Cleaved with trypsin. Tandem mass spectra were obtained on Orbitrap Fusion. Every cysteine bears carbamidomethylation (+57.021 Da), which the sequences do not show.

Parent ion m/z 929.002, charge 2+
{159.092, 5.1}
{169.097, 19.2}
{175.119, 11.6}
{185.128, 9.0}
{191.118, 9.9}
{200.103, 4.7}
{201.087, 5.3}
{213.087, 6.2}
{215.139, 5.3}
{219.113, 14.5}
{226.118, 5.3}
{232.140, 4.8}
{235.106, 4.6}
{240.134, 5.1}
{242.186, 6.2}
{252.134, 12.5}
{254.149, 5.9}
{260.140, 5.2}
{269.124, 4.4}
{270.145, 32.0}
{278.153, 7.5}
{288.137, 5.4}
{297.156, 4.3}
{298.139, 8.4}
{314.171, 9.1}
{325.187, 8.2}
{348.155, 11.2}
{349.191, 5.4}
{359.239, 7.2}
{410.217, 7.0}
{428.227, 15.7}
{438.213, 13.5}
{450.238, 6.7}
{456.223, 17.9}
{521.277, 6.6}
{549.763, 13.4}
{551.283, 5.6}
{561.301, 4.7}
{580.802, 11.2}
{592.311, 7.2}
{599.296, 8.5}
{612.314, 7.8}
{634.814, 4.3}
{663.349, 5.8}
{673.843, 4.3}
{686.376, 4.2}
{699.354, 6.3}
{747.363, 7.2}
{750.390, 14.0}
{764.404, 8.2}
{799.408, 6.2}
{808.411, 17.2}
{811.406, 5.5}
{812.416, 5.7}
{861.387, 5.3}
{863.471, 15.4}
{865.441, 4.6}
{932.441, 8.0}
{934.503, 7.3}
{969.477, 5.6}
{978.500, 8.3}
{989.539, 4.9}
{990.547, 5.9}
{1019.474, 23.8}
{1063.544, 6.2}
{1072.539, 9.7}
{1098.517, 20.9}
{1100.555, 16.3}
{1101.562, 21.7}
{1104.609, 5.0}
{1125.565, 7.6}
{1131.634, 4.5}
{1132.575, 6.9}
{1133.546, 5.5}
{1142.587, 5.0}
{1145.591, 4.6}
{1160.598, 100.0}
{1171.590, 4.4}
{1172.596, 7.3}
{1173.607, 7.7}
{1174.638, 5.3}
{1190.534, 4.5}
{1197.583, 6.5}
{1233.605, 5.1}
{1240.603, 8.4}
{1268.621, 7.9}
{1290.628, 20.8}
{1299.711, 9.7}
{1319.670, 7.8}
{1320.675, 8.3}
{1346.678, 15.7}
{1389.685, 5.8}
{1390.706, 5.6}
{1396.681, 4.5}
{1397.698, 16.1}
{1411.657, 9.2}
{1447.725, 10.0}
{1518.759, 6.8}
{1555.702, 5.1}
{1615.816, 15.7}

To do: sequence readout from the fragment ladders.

For the precursor at m/z 929.002 in charge state 2+, the neutral mass is 1855.989 Da.

y ions read from the C-terminal end; the starting point is water plus a proton (19.018):
y2 278.153: +259.135 = a mass that would fit K + M
y3 349.191: +71.038 = A
y4 450.238: +101.047 = T
y5 521.277: +71.039 = A
y6 592.311: +71.034 = A
y7 663.349: +71.038 = A
y9 863.471: +200.122 = a mass that would fit L/I + S, or T + V
y10 934.503: +71.032 = A
y11 1063.544: +129.041 = E
y12 1160.598: +97.054 = P
y13 1346.678: +186.080 = W
y14 1447.725: +101.047 = T
y15 1518.759: +71.034 = A
y16 1615.816: +97.057 = P
Final y -> MH+: 241.18 = a mass that would fit K + L/I

Combined: [241.18]PATWPEA[200.122]AAATA[259.135]. These steps give only the mass of each gap.

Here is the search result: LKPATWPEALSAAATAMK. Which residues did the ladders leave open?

Gap 241.18 -> LK (241.179)
Gap 200.122 -> LS (200.116)
Gap 259.135 -> MK (259.135)
Its calculated mass is 1855.987 Da, and the precursor gives 1855.989.

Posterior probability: 0.99
Fragment ions: 159.092 is imm. W, 242.186 is b2, 252.134 is int. PAT-18, 270.145 is int. PAT, 278.153 is y2, 298.139 is int. PEA, 314.171 is int. EAL, 349.191 is y3, 450.238 is y4, 456.223 is int. PATW, 521.277 is y5, 580.802 is y12^2+, 592.311 is y6, 663.349 is y7, 673.843 is y13^2+, 799.408 is y16-18^2+, 808.411 is y16^2+, 863.471 is y9, 934.503 is y10, 1063.544 is y11, 1142.587 is y12-18, 1160.598 is y12, 1346.678 is y13, 1447.725 is y14, 1518.759 is y15, 1615.816 is y16
Likely interfering peptide: DFGGAGNDFDVNTFNLR [z=2] - 175.119 is y1, 764.404 is y6, 978.500 is y8, 1125.565 is y9, 1240.603 is y10, 1411.657 is y12